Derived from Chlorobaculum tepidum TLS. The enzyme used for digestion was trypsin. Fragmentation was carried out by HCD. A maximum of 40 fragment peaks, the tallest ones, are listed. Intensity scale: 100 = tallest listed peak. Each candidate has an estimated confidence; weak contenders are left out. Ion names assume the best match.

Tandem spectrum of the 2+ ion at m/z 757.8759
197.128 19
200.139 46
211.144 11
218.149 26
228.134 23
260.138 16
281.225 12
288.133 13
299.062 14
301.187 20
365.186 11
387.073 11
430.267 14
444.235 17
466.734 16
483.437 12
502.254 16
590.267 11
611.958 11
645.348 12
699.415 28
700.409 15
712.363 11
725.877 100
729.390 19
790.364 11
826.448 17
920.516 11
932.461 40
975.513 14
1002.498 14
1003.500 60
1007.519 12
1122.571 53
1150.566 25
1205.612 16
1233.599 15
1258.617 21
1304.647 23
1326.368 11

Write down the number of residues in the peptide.
It has 12 residues.

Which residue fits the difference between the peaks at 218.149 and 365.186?
A residue mass of 147.035, that of methionine (M) with oxidation, matches the observed gap of 147.037.

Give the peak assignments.
y2 +AK 218.15, y3 +M(ox) 365.19, b2 +TW 288.13, b3 +R 444.24, b7 932.46, b7++ 466.73, b8 +A 1003.50, b8++ 502.25, b9 +F 1150.57, y2-H2O 200.14, y3-CH4SO 301.19, y9-CH4SO 1007.52, b10-CH4SO 1233.60, b11-CH4SO 1304.65, a2 260.14, a9 1122.57, precursor-CH4SO++ 725.88

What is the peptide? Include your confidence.
TWRPVYEAFM(ox)AK [almost certain]

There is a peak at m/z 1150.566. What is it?
The peak at m/z 1150.566 is the ion b9, which here means the first 9 residues (TWRPVYEAF), charge 1+.

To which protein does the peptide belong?
Uncharacterized protein (CT2246, Q8KAB7), residues 107 to 118.

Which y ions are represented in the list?
y2 and y3.